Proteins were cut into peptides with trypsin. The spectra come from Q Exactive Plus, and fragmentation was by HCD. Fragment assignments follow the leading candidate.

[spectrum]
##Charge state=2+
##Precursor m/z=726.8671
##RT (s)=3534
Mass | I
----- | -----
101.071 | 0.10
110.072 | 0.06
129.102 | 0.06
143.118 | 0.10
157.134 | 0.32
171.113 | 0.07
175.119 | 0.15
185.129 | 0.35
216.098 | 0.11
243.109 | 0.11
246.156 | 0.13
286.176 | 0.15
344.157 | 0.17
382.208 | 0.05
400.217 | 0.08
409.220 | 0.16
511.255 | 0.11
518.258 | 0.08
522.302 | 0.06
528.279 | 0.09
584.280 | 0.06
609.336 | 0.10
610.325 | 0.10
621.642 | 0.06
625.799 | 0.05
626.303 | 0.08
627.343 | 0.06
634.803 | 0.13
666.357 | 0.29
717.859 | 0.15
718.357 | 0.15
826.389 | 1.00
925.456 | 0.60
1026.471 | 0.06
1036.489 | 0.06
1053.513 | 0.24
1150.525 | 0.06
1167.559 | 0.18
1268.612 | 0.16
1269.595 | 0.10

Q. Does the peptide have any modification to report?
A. Yes, namely carbamidomethylation on C7.

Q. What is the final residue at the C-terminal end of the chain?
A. R, that is, arginine.

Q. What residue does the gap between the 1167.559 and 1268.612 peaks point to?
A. Peak-to-peak difference 101.053; matches threonine (T), residue mass 101.048.

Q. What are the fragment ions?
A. 175.119: y1+, 246.156: y2+, 409.220: y3+, 522.302: y4+, 609.336: y5+, 666.357: y6+, 826.389: y7+, 925.456: y8+, 1053.513: y9+, 1167.559: y10+, 584.280: y10++, 1268.612: y11+, 634.803: y11++, 185.129: b2+, 286.176: b3+, 400.217: b4+, 528.279: b5+, 627.343: b6+, 1036.489: y9-NH3+, 518.258: y9-H2O++, 1150.525: y10-NH3+, 625.799: y11-H2O++, 382.208: b4-H2O+, 511.255: b5-NH3+, 610.325: b6-NH3+, 157.134: a2+, 717.859: prec-H2O++, 718.357: prec-NH3++, 216.098: int. TN, 243.109: int. NQ, 344.157: int. TNQ, 101.071: immonium Q

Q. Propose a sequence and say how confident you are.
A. ALTNQVC(cam)GSIYAR
Chance of being right: 99%
Next best: none

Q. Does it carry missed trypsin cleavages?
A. Zero.

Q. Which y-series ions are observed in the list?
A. y1, y2, y3, y4, y5, y6, y7, y8, y9, y10 and y11.